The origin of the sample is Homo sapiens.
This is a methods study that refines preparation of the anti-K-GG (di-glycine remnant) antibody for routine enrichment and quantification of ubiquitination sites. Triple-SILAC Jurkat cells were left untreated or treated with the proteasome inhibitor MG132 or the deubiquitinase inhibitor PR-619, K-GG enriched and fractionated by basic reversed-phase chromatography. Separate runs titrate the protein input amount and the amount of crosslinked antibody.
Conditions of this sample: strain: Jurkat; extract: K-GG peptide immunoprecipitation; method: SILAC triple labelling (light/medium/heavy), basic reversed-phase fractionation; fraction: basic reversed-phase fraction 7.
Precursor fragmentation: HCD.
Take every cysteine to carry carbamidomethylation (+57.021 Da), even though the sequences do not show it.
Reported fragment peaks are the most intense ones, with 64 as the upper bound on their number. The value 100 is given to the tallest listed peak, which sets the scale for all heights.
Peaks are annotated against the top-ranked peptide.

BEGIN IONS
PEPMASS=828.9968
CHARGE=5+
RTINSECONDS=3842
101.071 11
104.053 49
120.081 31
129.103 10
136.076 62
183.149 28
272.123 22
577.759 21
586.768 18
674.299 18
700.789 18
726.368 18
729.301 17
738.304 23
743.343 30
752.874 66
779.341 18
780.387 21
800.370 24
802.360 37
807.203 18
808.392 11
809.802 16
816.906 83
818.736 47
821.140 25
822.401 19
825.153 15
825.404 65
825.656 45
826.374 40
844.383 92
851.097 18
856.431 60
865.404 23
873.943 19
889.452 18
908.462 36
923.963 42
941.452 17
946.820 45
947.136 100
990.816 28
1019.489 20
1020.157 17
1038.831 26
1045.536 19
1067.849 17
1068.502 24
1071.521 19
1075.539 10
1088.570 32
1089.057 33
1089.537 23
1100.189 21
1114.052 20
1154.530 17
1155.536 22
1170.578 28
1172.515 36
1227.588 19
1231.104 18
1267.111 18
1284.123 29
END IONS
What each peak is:
- y16++, 873.943
- y20++, 1088.570
- y21+++, 780.387
- y22++, 1227.588
- y22+++, 818.736
- y23++, 1284.123
- y23+++, 856.431
- y24+++, 889.452
- y25+++, 908.462
- y26+++, 946.820
- y28+++, 1019.489
- b6, 743.343
- b7, 844.383
- b8, 941.452
- b11, 1172.515
- b11++, 586.768
- b14++, 738.304
- y16-NH3++, 865.404
- b7-H2O, 826.374
- b11-H2O, 1154.530
- b11-H2O++, 577.759
- b13-H2O++, 700.789
- b14-H2O++, 729.301
- precursor-H2O^5, 825.404
- internal DGV, 272.123
- imm M, 104.053
- imm Y, 136.076
- b11-H2O 13C, 1155.536
First choice: IYHVDDTPSGSMDGVLDYSKTIQ[Deamidated]GTRDPICAITASDKI
Match probability: 0.85
Formula: C177H282N46O64S2
Precursor error: -4.6 ppm
Matched intensity: 49%
Source protein: WD repeat-containing protein 35 (WDR35, Q9P2L0)
Location: 479-516